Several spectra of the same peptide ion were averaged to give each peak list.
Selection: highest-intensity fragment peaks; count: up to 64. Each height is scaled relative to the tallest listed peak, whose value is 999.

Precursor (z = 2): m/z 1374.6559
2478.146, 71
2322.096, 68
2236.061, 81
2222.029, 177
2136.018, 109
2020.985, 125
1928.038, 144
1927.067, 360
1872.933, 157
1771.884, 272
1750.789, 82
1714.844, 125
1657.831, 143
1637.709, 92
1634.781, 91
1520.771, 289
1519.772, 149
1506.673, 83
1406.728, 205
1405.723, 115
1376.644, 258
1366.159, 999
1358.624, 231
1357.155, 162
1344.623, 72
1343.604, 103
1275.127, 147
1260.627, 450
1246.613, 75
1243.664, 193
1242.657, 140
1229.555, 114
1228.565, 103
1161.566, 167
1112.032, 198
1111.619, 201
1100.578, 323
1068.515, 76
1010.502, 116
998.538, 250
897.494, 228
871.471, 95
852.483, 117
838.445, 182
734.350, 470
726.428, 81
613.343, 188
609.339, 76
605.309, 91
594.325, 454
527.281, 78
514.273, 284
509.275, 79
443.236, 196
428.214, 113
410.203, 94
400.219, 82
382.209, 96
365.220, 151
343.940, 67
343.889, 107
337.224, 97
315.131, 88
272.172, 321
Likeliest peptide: EAGGIVSDFTGGHN[Deamidated]YMLTGNIVAGNPR
Chance of being right: 0.99
Lower-ranked matches: none in contention
Modifications: deamidation on N14
Monoisotopic mass: 2747.2973 Da
Bonds covered: 19 of 26
Taxon: Escherichia coli
Stretches of unproven order: E1-G4, S7-D8, G19-N20, G24-N25, P26-R27
Fragment assignments:
  272.17 y2
  315.13 b4
  400.22 a5
  410.20 b5-H2O
  428.21 b5
  443.24 y4
  509.28 b6-H2O
  514.27 y5
  527.28 b6
  613.34 y6
  726.43 y7
  897.49 y9
  998.54 y10
  1010.50 y19^2
  1068.52 b21^2
  1111.62 y11
  1228.57 b13
  1229.56 b13 M+1
  1242.66 y12
  1243.66 y12 M+1
  1343.60 b14
  1344.62 b14 M+1
  1366.16 prec-NH3^2
  1405.72 y13
  1506.67 b15
  1520.77 y14
  1637.71 b16
  1657.83 y15
  1714.84 y16
  1750.79 b17
  1771.88 y17
  1872.93 y18
  2136.02 b21
  2222.03 y21

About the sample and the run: Organism: Escherichia coli. Fragmented by HCD.